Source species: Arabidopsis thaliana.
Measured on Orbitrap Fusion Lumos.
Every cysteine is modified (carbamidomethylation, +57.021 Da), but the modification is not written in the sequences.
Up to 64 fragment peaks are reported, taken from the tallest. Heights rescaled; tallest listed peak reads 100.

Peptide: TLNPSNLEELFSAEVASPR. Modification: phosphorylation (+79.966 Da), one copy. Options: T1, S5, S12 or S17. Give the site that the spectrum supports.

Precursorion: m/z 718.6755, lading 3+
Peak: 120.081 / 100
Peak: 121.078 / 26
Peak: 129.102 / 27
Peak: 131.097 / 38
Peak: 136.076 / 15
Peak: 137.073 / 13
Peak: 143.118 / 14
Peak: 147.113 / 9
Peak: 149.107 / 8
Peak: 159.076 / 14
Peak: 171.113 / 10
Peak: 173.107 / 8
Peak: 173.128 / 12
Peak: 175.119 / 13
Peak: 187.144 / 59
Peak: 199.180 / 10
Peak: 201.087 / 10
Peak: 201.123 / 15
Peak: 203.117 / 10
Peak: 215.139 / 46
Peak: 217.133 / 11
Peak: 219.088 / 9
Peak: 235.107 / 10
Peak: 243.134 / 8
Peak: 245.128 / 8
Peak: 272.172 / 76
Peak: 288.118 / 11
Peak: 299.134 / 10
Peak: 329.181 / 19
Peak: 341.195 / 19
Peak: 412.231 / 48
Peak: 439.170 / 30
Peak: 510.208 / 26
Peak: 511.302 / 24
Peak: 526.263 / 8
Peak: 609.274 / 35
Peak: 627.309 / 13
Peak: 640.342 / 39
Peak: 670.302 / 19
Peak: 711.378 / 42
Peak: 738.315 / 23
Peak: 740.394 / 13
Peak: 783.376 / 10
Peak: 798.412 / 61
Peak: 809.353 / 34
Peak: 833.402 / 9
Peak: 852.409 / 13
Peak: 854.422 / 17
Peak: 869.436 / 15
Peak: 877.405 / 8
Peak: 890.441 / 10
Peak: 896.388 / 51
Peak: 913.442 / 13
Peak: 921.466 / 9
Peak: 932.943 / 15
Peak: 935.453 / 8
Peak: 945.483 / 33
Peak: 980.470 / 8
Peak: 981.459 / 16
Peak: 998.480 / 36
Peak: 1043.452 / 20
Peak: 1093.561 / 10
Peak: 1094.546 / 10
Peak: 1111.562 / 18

The modification must be on S17, not on S12, to fit y3+ at 439.170, y5+ at 609.274 and y7+ at 809.353. It is S17, and not S5, that fits y5+ at 609.274, y8+ at 896.388 and b9+ at 998.480. With the modification on S17 there is a fit to b2+ at 215.139, y8+ at 896.388 and b9+ at 998.480; with it on T1 there is not. S17 carries the modification: TLNPSNLEELFSAEVAS[Phospho]PR.

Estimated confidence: 99%
Peak labels: 120.081 -> F immonium, 272.172 -> y2+, 798.412 -> y8-H3PO4+, 187.144 -> a2+, 896.388 -> y8+, 412.231 -> y4-H3PO4+, 215.139 -> b2+, 711.378 -> y7-H3PO4+, 640.342 -> y6-H3PO4+, 998.480 -> b9+, 609.274 -> y5+, 809.353 -> y7+, 945.483 -> y9-H3PO4+, 439.170 -> y3+, 510.208 -> y4+, 511.302 -> y5-H3PO4+, 738.315 -> y6+, 1043.452 -> y9+, 341.195 -> y3-H3PO4+, 670.302 -> internal-PSNLEE, 329.181 -> b3+, 1111.562 -> b10+, 981.459 -> b9-NH3+, 869.436 -> b8+, 159.076 -> internal-SA, 143.118 -> internal-VA-CO, 740.394 -> b7+, 175.119 -> y1+, 627.309 -> b6+, 852.409 -> b8-NH3+, 288.118 -> internal-SAE, 201.087 -> internal-AE, 1094.546 -> b10-NH3+, 299.134 -> internal-NPS, 171.113 -> internal-VA, 1093.561 -> b10-H2O+, 235.107 -> internal-FS, 243.134 -> internal-LE, 980.470 -> b9-H2O+